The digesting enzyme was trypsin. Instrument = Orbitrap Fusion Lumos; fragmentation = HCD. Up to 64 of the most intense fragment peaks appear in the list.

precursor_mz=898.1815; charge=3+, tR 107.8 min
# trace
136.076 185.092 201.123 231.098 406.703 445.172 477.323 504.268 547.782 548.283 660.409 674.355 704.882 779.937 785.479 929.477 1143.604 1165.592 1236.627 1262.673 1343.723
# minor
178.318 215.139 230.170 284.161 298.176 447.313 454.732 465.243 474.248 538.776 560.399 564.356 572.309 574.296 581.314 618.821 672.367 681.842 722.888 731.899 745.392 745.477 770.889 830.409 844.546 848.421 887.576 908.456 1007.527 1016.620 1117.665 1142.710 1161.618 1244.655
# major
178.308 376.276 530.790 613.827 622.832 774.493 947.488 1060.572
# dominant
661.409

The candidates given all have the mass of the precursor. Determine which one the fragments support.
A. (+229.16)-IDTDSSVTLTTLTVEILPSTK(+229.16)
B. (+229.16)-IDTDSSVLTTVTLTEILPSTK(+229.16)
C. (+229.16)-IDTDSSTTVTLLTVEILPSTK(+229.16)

B
Matches among the b and y ions: 12 for A, 14 for B and 9 for C.

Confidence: 0.99
Annotation: internal PS 185.092 | internal TV 201.123 | internal LT 215.139 | whole tag 230.170 | internal TE 231.098 | internal LPS 298.176 | y1 376.276 | y2 477.323 | y3 564.356 | y4 661.409 | b4 674.355 | y5 774.493 | b6-H2O 830.409 | b6 848.421 | y6 887.576 | b7-H2O 929.477 | b7 947.488 | y7 1016.620 | b8 1060.572 | y8 1117.665 | b9-H2O 1143.604 | b9 1161.618 | b10-H2O 1244.655 | b10 1262.673 | b11-H2O 1343.723